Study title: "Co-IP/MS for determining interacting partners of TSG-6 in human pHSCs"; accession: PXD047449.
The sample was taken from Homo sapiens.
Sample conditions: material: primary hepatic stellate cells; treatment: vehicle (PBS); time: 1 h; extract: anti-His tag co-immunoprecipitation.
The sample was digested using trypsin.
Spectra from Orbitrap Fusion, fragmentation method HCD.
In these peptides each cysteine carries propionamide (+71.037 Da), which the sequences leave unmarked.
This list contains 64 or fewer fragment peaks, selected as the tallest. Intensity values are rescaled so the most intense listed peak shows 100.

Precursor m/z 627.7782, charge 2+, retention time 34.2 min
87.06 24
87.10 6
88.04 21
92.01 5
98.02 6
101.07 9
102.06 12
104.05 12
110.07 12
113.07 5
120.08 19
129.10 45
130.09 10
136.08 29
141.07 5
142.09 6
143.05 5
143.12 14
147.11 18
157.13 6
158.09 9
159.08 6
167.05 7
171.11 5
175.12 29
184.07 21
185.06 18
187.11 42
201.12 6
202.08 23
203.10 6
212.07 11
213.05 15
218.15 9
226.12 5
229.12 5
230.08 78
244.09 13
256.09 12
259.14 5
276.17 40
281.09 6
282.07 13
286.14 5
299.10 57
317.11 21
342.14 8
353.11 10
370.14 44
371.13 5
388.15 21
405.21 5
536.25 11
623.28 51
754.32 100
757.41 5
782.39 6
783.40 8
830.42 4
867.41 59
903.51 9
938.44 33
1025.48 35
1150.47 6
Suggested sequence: NDSAIMSMETR [99%]
Mods: none
Molecular formula: C48H83N15O20S2
Monoisotopic mass: 1253.5380 Da
Precursor error: +3.0 ppm
Cleavages seen: 9 of 10
Protein's organism: Homo sapiens
Observed mass: 1253.542 Da
What each peak is:
87.06 a(1)
88.04 imm. D
102.06 imm. E
104.05 imm. M
141.07 internal-SA-18
158.09 y(1)-17
159.08 internal-SA
175.12 y(1)
202.08 a(2)
212.07 b(2)-18
213.05 b(2)-17
230.08 b(2)
259.14 y(2)-17
276.17 y(2)
299.10 b(3)-18
317.11 b(3)
370.14 b(4)-18
388.15 b(4)
405.21 y(3)
536.25 y(4)
623.28 y(5)
754.32 y(6)
867.41 y(7)
938.44 y(8)
1025.48 y(9)